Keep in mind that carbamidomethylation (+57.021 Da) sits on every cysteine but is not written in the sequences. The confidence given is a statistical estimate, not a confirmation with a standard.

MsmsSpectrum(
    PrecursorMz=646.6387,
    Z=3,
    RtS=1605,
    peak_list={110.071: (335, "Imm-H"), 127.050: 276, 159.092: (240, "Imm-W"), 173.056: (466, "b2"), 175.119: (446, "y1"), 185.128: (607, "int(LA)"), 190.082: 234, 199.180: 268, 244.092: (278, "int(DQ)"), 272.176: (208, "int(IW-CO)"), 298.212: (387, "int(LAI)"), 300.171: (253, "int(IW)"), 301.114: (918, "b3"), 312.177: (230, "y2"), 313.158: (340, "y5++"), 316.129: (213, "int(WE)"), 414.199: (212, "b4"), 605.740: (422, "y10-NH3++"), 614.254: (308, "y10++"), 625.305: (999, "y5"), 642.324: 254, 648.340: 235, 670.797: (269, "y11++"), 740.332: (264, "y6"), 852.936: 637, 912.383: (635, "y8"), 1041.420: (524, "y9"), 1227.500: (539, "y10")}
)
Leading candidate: GDQLAIIWEGDDPSEHR
Estimated probability: 99%
Modified residues: none
Calculated mass: 1936.8915 Da
Precursor error: +1.4 ppm
Explained intensity: 83%
Cleavages seen: 11 of 16
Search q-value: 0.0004
Order not shown by the fragments: G1-D2, A5-I6, G10-D11, P13-E15

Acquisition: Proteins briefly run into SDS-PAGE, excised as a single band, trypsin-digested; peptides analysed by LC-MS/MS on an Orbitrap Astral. Sample conditions: material: biological traces on historical clothing; extract: SDS-PAGE single band, trypsin digest. Protein cleavage by trypsin. What were the spectra measured on? Orbitrap Astral.